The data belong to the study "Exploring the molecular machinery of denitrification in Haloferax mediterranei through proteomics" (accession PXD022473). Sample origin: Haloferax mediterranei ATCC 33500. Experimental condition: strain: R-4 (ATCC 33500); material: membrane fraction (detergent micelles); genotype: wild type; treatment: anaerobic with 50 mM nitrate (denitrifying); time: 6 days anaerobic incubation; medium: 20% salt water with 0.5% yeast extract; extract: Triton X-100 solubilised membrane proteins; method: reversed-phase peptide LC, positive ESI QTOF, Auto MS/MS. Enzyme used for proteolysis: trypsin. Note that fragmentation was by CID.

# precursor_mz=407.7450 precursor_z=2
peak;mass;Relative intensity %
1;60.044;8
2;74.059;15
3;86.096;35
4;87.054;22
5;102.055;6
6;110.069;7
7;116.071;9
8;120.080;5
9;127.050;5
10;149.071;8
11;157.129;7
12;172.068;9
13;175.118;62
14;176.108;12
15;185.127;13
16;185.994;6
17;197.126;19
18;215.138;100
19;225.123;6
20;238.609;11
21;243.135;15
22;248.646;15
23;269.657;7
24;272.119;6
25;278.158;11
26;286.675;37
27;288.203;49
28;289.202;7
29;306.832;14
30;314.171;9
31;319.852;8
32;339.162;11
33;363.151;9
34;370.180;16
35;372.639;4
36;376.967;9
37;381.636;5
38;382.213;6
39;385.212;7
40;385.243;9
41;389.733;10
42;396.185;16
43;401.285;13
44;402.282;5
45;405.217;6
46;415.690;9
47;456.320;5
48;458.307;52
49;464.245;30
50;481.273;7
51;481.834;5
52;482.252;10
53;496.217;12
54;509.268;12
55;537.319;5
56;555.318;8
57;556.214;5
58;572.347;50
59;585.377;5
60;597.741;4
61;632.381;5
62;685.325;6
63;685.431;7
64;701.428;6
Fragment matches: 175.118 = y1 | 288.203 = y2 | 401.285 = y3 | 458.307 = y4 | 572.347 = y5 | 286.675 = y5^2 | 685.431 = y6 | 243.135 = b2 | 555.318 = y5-NH3 | 225.123 = b2-H2O | 339.162 = b3-H2O | 396.185 = b4-H2O | 509.268 = b5-H2O | 102.055 = a1 | 215.138 = a2 | 86.096 = imm(L/I) | 87.054 = imm(N)
Shortlist: {"ELNGILR": "very high"}
Modifications: none
Molecular formula: C35H63N11O11
Theoretical neutral mass: 813.4709 Da
Precursor mass error: +5.6 ppm
Share of listed intensity explained: 55%
Backbone bonds with an ion: 6 of 6
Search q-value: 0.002
Order not fixed by the main ion series: none